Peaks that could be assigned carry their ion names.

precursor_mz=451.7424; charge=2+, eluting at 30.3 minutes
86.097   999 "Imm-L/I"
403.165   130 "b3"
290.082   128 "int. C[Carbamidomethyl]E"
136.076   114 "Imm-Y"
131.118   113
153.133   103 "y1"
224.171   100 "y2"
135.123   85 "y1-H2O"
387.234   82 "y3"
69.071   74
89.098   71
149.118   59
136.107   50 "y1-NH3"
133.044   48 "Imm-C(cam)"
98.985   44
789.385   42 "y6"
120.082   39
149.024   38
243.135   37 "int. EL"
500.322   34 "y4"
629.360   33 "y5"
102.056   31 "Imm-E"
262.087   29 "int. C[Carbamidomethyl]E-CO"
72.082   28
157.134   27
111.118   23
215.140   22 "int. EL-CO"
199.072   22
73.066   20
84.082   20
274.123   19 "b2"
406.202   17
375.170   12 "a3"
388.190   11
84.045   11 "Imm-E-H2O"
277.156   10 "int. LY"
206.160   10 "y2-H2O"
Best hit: IC[Carbamidomethyl]ELYAK[Label:13C(6)] - 0.80; else LC[Carbamidomethyl]ELYAK[Label:13C(6)] - 0.15
Observed mass: 901.470 Da

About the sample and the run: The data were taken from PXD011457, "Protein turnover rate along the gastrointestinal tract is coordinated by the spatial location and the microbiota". Sample origin: Mus musculus. For digestion, trypsin was used. Fragmentation was done with HCD.